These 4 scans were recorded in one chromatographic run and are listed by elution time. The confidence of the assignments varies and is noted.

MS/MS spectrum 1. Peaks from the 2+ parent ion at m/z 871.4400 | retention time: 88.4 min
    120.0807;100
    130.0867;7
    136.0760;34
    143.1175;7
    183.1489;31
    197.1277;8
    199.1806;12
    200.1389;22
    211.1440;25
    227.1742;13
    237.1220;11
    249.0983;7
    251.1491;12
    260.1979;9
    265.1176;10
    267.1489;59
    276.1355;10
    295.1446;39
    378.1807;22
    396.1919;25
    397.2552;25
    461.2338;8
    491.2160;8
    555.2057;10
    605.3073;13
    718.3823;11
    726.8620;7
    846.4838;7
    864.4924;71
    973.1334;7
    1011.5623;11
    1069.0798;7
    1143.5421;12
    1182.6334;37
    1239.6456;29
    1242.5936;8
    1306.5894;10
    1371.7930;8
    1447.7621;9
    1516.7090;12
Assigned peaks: 260.1979 -> y2 | 397.2552 -> y3 | 864.4924 -> y7 | 1011.5623 -> y8 | 1182.6334 -> y10 | 295.1446 -> b2 | 396.1919 -> b3 | 130.0867 -> y1-NH3 | 846.4838 -> y7-H2O | 378.1807 -> b3-H2O | 267.1489 -> a2 | 183.1489 -> int. PL-CO | 211.1440 -> int. PL | 237.1220 -> int. TY-CO | 251.1491 -> int. HL | 265.1176 -> int. TY | 605.3073 -> int. PLEQH | 120.0807 -> imm(F) | 136.0760 -> imm(Y)
Best hit: FFTYGNFPLEQHLK with an M+1 precursor
Match probability: 90%
Chemical formula: C85H117N19O21

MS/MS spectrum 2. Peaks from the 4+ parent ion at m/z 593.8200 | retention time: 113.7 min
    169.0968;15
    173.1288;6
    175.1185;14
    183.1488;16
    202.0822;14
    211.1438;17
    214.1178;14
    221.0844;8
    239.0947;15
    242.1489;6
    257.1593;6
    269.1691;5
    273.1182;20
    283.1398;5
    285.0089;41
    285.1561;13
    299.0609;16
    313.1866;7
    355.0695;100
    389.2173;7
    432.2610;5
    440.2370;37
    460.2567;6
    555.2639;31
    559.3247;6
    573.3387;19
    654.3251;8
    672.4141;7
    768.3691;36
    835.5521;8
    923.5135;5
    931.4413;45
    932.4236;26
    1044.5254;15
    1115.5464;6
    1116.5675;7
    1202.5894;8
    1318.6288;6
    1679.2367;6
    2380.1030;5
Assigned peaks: 175.1185 -> y1 | 440.2370 -> y4 | 555.2639 -> y5 | 654.3251 -> y6 | 768.3691 -> y7 | 931.4413 -> y8 | 1044.5254 -> y9 | 1115.5464 -> y10 | 1202.5894 -> y11 | 389.2173 -> b4 | 573.3387 -> b6 | 672.4141 -> b7 | 214.1178 -> int. GGV | 242.1489 -> int. GLA | 273.1182 -> int. NSA | 285.1561 -> int. VAGG | 313.1866 -> int. VVN
Best hit: FGLALAVAGGVVNSALYNVDAGHR with an M+1 precursor
Match probability: 90%
Chemical formula: C106H167N31O31

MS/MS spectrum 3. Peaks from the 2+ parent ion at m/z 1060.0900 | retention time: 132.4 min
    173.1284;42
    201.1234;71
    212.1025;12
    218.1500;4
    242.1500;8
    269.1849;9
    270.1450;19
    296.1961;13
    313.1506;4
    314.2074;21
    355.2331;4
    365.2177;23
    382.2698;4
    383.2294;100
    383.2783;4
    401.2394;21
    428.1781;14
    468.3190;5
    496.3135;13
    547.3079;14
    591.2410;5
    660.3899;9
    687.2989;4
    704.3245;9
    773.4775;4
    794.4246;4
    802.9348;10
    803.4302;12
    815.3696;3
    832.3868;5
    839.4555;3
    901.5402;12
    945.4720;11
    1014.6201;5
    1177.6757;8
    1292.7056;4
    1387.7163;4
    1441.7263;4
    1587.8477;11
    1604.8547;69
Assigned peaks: 218.1500 -> y2 | 547.3079 -> y5 | 660.3899 -> y6 | 773.4775 -> y7 | 901.5402 -> y8 | 1014.6201 -> y9 | 1177.6757 -> y10 | 1292.7056 -> y11 | 1604.8547 -> y14 | 802.9348 -> y14^2 | 201.1234 -> b2 | 314.2074 -> b3 | 401.2394 -> b4 | 794.4246 -> y14-NH3^2 | 296.1961 -> b3-H2O | 383.2294 -> b4-H2O | 496.3135 -> b5-H2O | 173.1284 -> a2 | 212.1025 -> int. PN | 242.1500 -> int. IQ | 313.1506 -> int. PNT | 355.2331 -> int. IQL | 428.1781 -> int. PNTD | 468.3190 -> int. IQLL | 591.2410 -> int. PNTDY | 704.3245 -> int. PNTDYI | 803.4302 -> y14^2+i
Best hit: SLLSIPNTDYIQLLSEIAK with an M+1 precursor
Match probability: 90%
Chemical formula: C96H160N22O31

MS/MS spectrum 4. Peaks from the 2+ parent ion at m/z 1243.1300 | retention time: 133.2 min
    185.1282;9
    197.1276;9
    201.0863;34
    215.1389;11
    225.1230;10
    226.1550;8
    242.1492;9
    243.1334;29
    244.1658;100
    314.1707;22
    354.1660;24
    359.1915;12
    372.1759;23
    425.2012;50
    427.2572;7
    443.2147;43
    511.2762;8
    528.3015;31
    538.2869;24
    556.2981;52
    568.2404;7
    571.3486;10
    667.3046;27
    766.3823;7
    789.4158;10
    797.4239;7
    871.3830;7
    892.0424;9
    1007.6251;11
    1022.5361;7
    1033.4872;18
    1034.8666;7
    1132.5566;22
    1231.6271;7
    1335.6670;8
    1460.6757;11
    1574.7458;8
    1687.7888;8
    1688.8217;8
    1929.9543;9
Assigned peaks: 244.1658 -> y2 | 359.1915 -> y3 | 571.3486 -> y5 | 789.4158 -> y7 | 1033.4872 -> y9 | 1132.5566 -> y10 | 1231.6271 -> y11 | 1460.6757 -> y13 | 1688.8217 -> y15 | 1929.9543 -> y17 | 243.1334 -> b2 | 372.1759 -> b3 | 443.2147 -> b4 | 556.2981 -> b5 | 226.1550 -> y2-H2O | 225.1230 -> b2-H2O | 354.1660 -> b3-H2O | 425.2012 -> b4-H2O | 538.2869 -> b5-H2O | 1335.6670 -> b12-H2O | 215.1389 -> a2 | 528.3015 -> a5 | 185.1282 -> int. AL | 201.0863 -> int. EA | 242.1492 -> int. IQ | 314.1707 -> int. LEA | 427.2572 -> int. LEAL
Best hit: ELEALIQN(deam)LDNVVEDSMLVDPK
Match probability: 55%
Could also be: ELEALIQNLDN(deam)VVEDSMLVDPK 35%; ELEALIQ(deam)NLDNVVEDSMLVDPK 5%
Localization is not certain.

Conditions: The sample is from Homo sapiens. The study measures proteins newly made in response to brain-derived neurotrophic factor by combining azidohomoalanine labelling and click-chemistry enrichment (BONCAT) with SILAC (BONLAC). These runs are HEK cell experiments, analysed as BONCAT-enriched and whole-lysate samples in forward and reverse (label swap) SILAC setups, each fractionated by HILIC. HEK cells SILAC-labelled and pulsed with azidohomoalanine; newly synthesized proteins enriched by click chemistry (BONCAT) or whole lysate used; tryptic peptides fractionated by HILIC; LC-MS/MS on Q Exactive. Sample conditions: material: cultured cells; fraction: HILIC fraction 7. Protease used: trypsin. Acquired with HCD fragmentation.